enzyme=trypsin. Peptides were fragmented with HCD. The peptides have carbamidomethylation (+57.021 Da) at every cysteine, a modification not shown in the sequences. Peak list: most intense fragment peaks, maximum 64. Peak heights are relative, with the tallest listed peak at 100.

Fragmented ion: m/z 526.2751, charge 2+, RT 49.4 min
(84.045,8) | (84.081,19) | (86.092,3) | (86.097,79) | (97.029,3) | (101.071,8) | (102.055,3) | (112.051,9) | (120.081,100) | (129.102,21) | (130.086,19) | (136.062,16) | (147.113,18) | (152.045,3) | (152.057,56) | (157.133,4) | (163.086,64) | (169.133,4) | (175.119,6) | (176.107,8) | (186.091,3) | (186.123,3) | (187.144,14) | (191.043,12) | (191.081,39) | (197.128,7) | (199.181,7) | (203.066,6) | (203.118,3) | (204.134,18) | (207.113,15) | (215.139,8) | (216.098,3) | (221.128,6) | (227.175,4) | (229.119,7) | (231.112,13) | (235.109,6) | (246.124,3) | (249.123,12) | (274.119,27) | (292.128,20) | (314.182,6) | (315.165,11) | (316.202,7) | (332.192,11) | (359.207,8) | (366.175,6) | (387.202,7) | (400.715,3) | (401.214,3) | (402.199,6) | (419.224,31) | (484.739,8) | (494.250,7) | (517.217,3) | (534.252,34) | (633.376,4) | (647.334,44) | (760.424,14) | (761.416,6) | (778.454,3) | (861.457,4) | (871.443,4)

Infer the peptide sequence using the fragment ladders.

The precursor has m/z 526.2751 and charge 2+, which gives a neutral mass of 1050.536 Da.

y ladder from the C-terminus, baseline water + proton = 19.018:
y1 147.113: +128.095 = K
y2 204.134: +57.021 = G
y3 332.192: +128.058 = Q
y4 419.224: +87.032 = S
y5 534.252: +115.028 = D
y6 647.334: +113.082 = L/I
y7 760.424: +113.090 = L/I
Mass difference, last y ion to MH+: 291.12 = a gap consistent with Q + Y

b ladder (N-terminus first), start = proton (1.007):
b1 191.081: +190.074 = F with the terminal +43.01
b2 292.128: +101.047 = T

Peptide: [Carbamyl]-FTILDSQGK | calculated mass: 1050.535 Da. The ladders do not distinguish L from I.

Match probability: 0.99
Fragment matches:
84.045 → imm(Q-NH3)
84.081 → imm(K-NH3)
86.097 → imm(L/I)
101.071 → imm(Q)
120.081 → imm(F)
129.102 → y1-H2O+
130.086 → y1-NH3+
147.113 → y1+
163.086 → a1+
186.123 → y2-H2O+
187.144 → int TI-CO
191.081 → b1+
197.128 → int TI-H2O
199.181 → int IL-CO
203.066 → int DS
204.134 → y2+
215.139 → int TI
216.098 → int SQ
227.175 → int IL
229.119 → int LD
274.119 → b2-H2O+
292.128 → b2+
314.182 → y3-H2O+
315.165 → y3-NH3+
332.192 → y3+
387.202 → b3-H2O+
401.214 → y4-H2O+
402.199 → y4-NH3+
419.224 → y4+
534.252 → y5+
647.334 → y6+
760.424 → y7+